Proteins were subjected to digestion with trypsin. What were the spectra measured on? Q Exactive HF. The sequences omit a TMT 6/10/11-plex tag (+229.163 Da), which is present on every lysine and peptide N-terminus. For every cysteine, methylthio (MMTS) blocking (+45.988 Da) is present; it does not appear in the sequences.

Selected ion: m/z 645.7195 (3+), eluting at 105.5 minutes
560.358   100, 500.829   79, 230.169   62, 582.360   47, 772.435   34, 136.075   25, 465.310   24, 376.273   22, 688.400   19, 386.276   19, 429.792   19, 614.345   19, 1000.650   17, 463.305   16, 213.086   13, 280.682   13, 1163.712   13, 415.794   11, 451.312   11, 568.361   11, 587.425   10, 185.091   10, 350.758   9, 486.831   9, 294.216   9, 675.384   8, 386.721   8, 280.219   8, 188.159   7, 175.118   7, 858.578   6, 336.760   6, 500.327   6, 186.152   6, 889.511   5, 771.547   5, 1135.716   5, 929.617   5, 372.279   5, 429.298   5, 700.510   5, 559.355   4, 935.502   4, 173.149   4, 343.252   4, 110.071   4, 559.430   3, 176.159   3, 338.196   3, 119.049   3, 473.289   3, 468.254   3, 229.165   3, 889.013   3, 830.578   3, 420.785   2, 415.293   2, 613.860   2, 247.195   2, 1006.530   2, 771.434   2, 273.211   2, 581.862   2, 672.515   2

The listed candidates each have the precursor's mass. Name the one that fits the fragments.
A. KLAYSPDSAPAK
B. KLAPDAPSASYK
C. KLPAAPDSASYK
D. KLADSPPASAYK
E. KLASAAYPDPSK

Answer: E

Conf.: very high
Ion assignments: y3 at 560.358; b6++ at 500.829; whole tag at 230.169; b7++ at 582.360; y5 at 772.435; imm. Y at 136.075; b5++ at 465.310; y1 at 376.273; b9++ at 688.400; b3++ at 386.276; b4++ at 429.792; b6 at 1000.650; y2 at 463.305; int(PD) at 213.086; y3++ at 280.682; b7 at 1163.712; b1 at 587.425; int(PS) at 185.091; b2++ at 350.758; b1++ at 294.216; y4 at 675.384; y5++ at 386.721; b4 at 858.578; b3 at 771.547; a7 at 1135.716; b5 at 929.617; b2 at 700.510; y6 at 935.502; a1 at 559.430; y4++ at 338.196; y6++ at 468.254; a4 at 830.578; b4-H2O++ at 420.785; y7 at 1006.530; b11-H2O++ at 771.434; a2 at 672.515